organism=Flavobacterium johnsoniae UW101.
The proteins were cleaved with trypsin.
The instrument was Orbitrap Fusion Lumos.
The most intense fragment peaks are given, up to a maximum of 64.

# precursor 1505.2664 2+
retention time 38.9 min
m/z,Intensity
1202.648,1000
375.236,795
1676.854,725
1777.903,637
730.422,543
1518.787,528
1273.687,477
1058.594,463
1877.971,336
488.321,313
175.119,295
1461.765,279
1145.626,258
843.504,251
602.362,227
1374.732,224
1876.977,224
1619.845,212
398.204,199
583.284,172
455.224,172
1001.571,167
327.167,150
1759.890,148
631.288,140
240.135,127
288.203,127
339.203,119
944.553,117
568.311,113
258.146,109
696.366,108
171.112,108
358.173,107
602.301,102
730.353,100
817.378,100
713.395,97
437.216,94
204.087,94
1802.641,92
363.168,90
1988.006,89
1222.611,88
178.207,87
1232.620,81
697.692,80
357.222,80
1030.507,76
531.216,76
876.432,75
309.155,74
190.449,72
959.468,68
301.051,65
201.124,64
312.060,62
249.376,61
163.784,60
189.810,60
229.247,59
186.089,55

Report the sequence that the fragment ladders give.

Neutral precursor mass: 3008.518 Da, from m/z 1505.2664 at charge 2+.

y-ion series, C-terminus onward, starting at 19.018 (water plus a proton):
y1 175.119: +156.101 = R
y2 288.203: +113.084 = L/I
y3 375.236: +87.033 = S
y4 488.321: +113.085 = L/I
y5 602.362: +114.041 = N
y6 730.422: +128.060 = Q
y7 843.504: +113.082 = L/I
y8 944.553: +101.049 = T
y9 1001.571: +57.018 = G
y10 1058.594: +57.023 = G
y11 1145.626: +87.032 = S
y12 1202.648: +57.022 = G
y13 1273.687: +71.039 = A
y14 1374.732: +101.045 = T
y15 1461.765: +87.033 = S
y16 1518.787: +57.022 = G
y17 1619.845: +101.058 = T
y18 1676.854: +57.009 = G
y19 1777.903: +101.049 = T
y20 1876.977: +99.074 = V
Final y -> MH+: 1132.55 = an open gap

Here is the b series, read from the N-terminus and starting from a proton (1.007):
b2 171.112: +170.105 = a gap that could be A + V, or G + L/I
b3 258.146: +87.034 = S
b ion 1232.620: +974.474 = an open gap

Between the cleavages of b 258.146 and y 1876.977, by the precursor mass: 875.41 = an open gap

Putting the steps together: [170.105 Da]S[875.41 Da]VTGTGSTAGSGGTLQNLSLR. This is not a full sequence. L is written for L/I.

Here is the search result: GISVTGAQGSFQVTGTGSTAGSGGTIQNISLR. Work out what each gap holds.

The gap of 170.105 is GI, calculated 170.106.
The gap of 875.41 is VTGAQGSFQ, calculated 875.414.
Its calculated mass is 3008.516 Da, and the precursor gives 3008.518.

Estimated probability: 99%
Fragment assignments:
- y12, 1202.648
- y3, 375.236
- y18, 1676.854
- y19, 1777.903
- y6, 730.422
- y16, 1518.787
- y13, 1273.687
- y10, 1058.594
- y20 isotope, 1877.971
- y4, 488.321
- y1, 175.119
- y15, 1461.765
- y11, 1145.626
- y7, 843.504
- y5, 602.362
- y14, 1374.732
- y20, 1876.977
- y17, 1619.845
- y9, 1001.571
- y19-H2O, 1759.890
- b3-H2O, 240.135
- y2, 288.203
- b4-H2O, 339.203
- y8, 944.553
- b7-H2O, 568.311
- b3, 258.146
- b8-H2O, 696.366
- b2, 171.112
- int TGAQ, 358.173
- y6-NH3, 713.395
- int SFQ, 363.168
- y21-NH3, 1988.006
- b13, 1232.620
- y3-H2O, 357.222
- int IS, 201.124
- int QG, 186.089